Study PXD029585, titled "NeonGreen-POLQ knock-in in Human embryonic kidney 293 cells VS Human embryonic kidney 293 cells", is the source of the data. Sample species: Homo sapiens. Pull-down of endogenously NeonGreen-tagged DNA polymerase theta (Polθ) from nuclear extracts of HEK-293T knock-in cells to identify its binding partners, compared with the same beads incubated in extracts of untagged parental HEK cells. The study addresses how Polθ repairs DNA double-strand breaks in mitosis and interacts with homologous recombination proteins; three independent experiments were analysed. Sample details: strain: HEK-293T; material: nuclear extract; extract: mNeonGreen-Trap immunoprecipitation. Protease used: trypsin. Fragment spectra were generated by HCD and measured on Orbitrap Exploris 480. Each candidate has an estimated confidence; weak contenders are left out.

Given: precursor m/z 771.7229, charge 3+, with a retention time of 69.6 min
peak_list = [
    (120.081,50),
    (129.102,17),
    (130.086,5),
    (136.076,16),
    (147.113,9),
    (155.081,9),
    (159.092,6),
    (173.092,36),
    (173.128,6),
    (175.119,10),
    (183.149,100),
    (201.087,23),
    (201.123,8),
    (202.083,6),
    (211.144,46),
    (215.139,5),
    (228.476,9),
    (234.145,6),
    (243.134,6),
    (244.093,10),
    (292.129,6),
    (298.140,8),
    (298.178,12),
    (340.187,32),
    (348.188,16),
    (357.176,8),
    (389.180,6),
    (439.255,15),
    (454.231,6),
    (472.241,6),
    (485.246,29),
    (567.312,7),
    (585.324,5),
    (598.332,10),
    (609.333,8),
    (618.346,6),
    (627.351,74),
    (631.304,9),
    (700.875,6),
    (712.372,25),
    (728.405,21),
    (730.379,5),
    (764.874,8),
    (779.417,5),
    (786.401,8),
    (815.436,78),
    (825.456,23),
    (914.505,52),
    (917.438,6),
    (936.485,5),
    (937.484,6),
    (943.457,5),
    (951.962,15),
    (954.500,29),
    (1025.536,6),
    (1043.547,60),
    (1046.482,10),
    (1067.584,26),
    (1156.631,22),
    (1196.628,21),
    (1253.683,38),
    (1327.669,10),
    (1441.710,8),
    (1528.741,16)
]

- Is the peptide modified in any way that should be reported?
  Negative.

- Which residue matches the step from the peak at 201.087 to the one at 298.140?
  Subtraction gives 97.053, which matches the residue mass of proline (P) (97.053).

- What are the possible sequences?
  - AEPISSSISNMELELNIHNSK - 0.90

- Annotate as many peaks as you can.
  - y1-H2O, 129.102
- y1-NH3, 130.086
- y1, 147.113
- a2, 173.092
- b2, 201.087
- y2, 234.145
- b3, 298.140
- int(PIS), 298.178
- int(EPI), 340.187
- y3, 348.188
- int(ELN), 357.176
- int(PISSS), 472.241
- y4, 485.246
- int(PISSSI), 585.324
- y5, 598.332
- y6, 712.372
- y13^2+, 764.874
- y7, 825.456
- y8-H2O, 936.485
- y17-NH3^2+, 943.457
- y17^2+, 951.962
- y8, 954.500
- y9, 1067.584
- y10, 1196.628
- y11, 1327.669
- y12, 1441.710
- y13, 1528.741